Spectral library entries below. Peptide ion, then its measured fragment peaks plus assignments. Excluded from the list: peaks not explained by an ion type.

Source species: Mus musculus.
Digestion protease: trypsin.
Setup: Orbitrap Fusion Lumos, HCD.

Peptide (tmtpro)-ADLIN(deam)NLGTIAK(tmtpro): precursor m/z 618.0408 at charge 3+
200.139 / 3.63 = int. NL-CO
228.134 / 3.05 = int. NL
229.119 / 6.41 = int. DL
230.077 / 11.17 = int. N(deam)N
305.214 / 11.33 = whole tag
343.162 / 3.95 = int. IN(deam)N
348.256 / 2.77 = a1
376.251 / 4.84 = b1
451.320 / 55.03 = y1
491.278 / 23.49 = b2
522.357 / 100.00 = y2
576.372 / 2.81 = a3
604.363 / 68.31 = b3
635.442 / 22.12 = y3
717.447 / 38.38 = b4
736.491 / 7.51 = y4
775.499 / 12.81 = y5-H2O
793.511 / 20.59 = y5
832.474 / 47.51 = b5
918.520 / 3.22 = a6
928.510 / 2.82 = b6-H2O
946.517 / 53.42 = b6
1059.607 / 5.63 = b7
1116.625 / 2.96 = b8
1199.657 / 9.74 = b9-H2O
Conf.: 99%

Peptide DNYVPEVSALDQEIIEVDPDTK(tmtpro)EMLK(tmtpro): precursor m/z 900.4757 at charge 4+
136.076 / 21.74 = Y immonium
159.076 / 4.84 = int. SA
199.107 / 5.31 = int. PE-CO
202.082 / 8.42 = a2
212.066 / 7.36 = b2-H2O
213.050 / 5.13 = b2-NH3
227.103 / 21.23 = int. PE
230.077 / 100.00 = b2
305.215 / 10.46 = whole tag
308.159 / 5.14 = int. VPE-H2O
326.171 / 17.92 = int. VPE
365.146 / 11.79 = a3
371.192 / 5.82 = int. QEI
373.137 / 6.52 = int. DQE
393.141 / 57.51 = b3
413.203 / 7.50 = int. PEVS
451.320 / 30.84 = y1
484.242 / 8.69 = int. PEVSA
486.219 / 8.34 = int. LDQE
492.209 / 9.56 = b4
564.404 / 14.78 = y2
597.325 / 8.01 = int. PEVSAL
628.899 / 4.94 = y5 2+
679.424 / 8.95 = y6 2+
695.447 / 7.19 = y3
785.465 / 54.60 = y8 2+
842.977 / 14.03 = y9 2+
843.476 / 18.73 = y9 2+ iso1
875.481 / 6.02 = y17 3+
892.512 / 7.00 = y10 2+
957.032 / 7.37 = y11 2+
957.536 / 13.67 = y11 2+ iso1
1013.574 / 11.96 = y12 2+
Conf.: 99%

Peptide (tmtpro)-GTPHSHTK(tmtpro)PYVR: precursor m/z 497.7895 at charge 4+
110.071 / 38.06 = H immonium
175.119 / 34.38 = y1
207.124 / 7.06 = int. PH-CO
225.099 / 14.61 = int. HS
235.118 / 14.47 = int. PH
305.214 / 14.60 = whole tag
349.201 / 16.32 = b4 2+
362.236 / 12.26 = b1
383.712 / 5.49 = b5-H2O 2+
392.717 / 9.45 = b5 2+
435.289 / 9.63 = a2
445.273 / 18.82 = b2-H2O
452.243 / 5.32 = b6-H2O 2+
463.284 / 100.00 = b2
483.808 / 17.25 = y5 2+
493.286 / 22.20 = parent-H2O 4+
493.537 / 28.10 = parent-NH3 4+
509.290 / 7.80 = y10 3+
517.277 / 6.32 = y4-NH3
534.303 / 34.06 = y4
534.336 / 14.42 = y6 2+
542.326 / 6.40 = b3-H2O
602.860 / 30.91 = y7 2+
637.372 / 13.71 = y8-H2O 2+
646.376 / 74.61 = y8 2+
669.401 / 8.92 = a4
697.396 / 15.59 = b4
705.898 / 7.66 = y9-H2O 2+
714.909 / 15.99 = y9 2+
763.436 / 13.92 = y10 2+
784.428 / 7.83 = b5
Conf.: 99%

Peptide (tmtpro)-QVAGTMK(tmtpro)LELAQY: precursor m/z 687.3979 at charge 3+
104.053 / 8.76 = M immonium
136.076 / 12.84 = Y immonium
182.081 / 10.13 = y1
200.103 / 18.93 = int. AQ
215.139 / 6.57 = int. LE-CO
243.134 / 14.94 = int. LE
292.129 / 33.23 = y2-H2O
293.114 / 27.10 = y2-NH3
305.215 / 20.72 = whole tag
310.140 / 11.63 = y2
364.150 / 5.63 = y3-NH3
433.274 / 33.20 = b1
532.342 / 33.25 = b2
564.348 / 7.56 = int. MK(tmtpro)
603.379 / 23.05 = b3
653.893 / 6.05 = b7-H2O 2+
660.401 / 21.04 = b4
662.899 / 100.00 = b7 2+
675.436 / 10.13 = int. K(tmtpro)LE
719.442 / 30.91 = b8 2+
722.418 / 9.56 = int. GTMK(tmtpro)
743.440 / 13.15 = b5-H2O
761.448 / 26.15 = b5
783.963 / 90.14 = b9 2+
840.504 / 23.80 = b10 2+
876.025 / 12.63 = b11 2+
Conf.: 99%

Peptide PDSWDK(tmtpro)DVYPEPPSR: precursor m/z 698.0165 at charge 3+
136.076 / 5.39 = Y immonium
159.092 / 11.11 = W immonium
175.119 / 4.55 = y1
185.092 / 13.44 = a2
199.108 / 3.04 = int. PE-CO
213.087 / 29.00 = b2
227.103 / 4.84 = int. PE
228.632 / 3.72 = y4 2+
246.124 / 3.58 = int. SW-CO
274.119 / 2.82 = int. SW
282.109 / 5.82 = b3-H2O
300.119 / 21.97 = b3
305.215 / 8.82 = whole tag
341.680 / 3.93 = y6 2+
359.204 / 3.92 = y3
438.247 / 5.13 = y4-H2O
439.230 / 18.35 = y4-NH3
456.257 / 100.00 = y4
458.204 / 5.47 = a4
468.187 / 3.19 = b4-H2O
486.199 / 2.86 = b4
508.263 / 5.45 = b6-H2O 2+
517.269 / 7.85 = b6 2+
548.337 / 14.01 = int. DK(tmtpro)
565.776 / 7.73 = b7-H2O 2+
574.782 / 31.45 = b7 2+
583.216 / 3.06 = b5-H2O
585.300 / 4.04 = y5
601.227 / 6.38 = b5
624.316 / 2.56 = b8 2+
647.404 / 3.62 = int. K(tmtpro)DV
663.364 / 17.75 = int. DK(tmtpro)D
665.326 / 2.42 = y6-NH3
682.353 / 68.31 = y6
746.411 / 9.96 = y10 2+
762.432 / 5.94 = int. DK(tmtpro)DV
803.925 / 9.53 = y11 2+
821.448 / 2.98 = int. SWDK(tmtpro)
828.390 / 2.84 = y7-NH3
845.416 / 52.83 = y7
849.443 / 7.92 = int. WDK(tmtpro)D
896.967 / 3.99 = y12 2+
940.480 / 5.52 = y13 2+
944.485 / 17.77 = y8
997.994 / 5.59 = y14 2+
1059.513 / 13.84 = y9
1148.555 / 4.28 = b7
1247.627 / 2.35 = b8
Conf.: 99%